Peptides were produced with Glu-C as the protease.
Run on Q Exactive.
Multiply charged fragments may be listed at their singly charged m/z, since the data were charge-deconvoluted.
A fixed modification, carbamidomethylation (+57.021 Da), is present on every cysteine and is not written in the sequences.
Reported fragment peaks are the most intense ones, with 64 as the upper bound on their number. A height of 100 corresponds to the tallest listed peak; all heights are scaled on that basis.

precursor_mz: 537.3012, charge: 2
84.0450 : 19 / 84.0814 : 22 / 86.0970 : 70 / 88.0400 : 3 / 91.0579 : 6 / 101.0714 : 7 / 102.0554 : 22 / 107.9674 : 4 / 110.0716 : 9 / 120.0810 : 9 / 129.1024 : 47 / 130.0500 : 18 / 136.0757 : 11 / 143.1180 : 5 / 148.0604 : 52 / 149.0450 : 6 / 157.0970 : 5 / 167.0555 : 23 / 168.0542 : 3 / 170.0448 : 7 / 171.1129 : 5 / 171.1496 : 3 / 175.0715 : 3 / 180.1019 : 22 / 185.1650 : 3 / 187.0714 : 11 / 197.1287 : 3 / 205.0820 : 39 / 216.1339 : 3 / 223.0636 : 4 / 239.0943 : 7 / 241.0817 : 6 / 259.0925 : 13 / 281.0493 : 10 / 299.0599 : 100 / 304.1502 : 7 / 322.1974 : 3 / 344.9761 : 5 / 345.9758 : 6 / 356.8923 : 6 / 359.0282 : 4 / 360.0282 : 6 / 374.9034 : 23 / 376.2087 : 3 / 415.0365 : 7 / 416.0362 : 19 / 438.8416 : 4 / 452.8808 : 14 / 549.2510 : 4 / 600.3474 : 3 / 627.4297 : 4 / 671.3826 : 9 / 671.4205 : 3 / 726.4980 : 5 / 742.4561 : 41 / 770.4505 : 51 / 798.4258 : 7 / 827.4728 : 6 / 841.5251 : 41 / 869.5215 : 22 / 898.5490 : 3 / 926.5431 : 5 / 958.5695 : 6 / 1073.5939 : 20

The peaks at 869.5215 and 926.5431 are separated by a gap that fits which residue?
The distance between the peaks is 57.0216, which fits the residue mass of glycine (G), 57.0215.

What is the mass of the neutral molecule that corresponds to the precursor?
M = (m/z − 1.00728) × 2 = 1072.588 Da.

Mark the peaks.
148.0604 is y1 +E, 205.0820 is y2 +G, 304.1502 is y3 +V, 958.5695 is y9, 600.3474 is b5, 671.3826 is b6 +A, 770.4505 is b7 +V, 869.5215 is b8 +V, 926.5431 is b9 +G, 130.0500 is y1-18, 187.0714 is y2-18, 88.0400 is a1, 175.0715 is a2, 742.4561 is a7, 841.5251 is a8, 898.5490 is a9, 1073.5939 is prec, 84.0450 is imm. E-18, 84.0814 is imm. K-17, 86.0970 is imm. L/I, 102.0554 is imm. E

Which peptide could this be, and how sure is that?
DSKRIAVVGE - almost certain, 99%

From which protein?
WD repeat-containing protein 1 (WDR1, O75083), residues 113 to 122.

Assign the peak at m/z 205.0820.
The peak at m/z 205.0820 is the ion y2, which here means the last 2 residues (GE), charge 1+.

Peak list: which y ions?
y1, y2, y3 and y9.

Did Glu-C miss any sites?
No missed sites.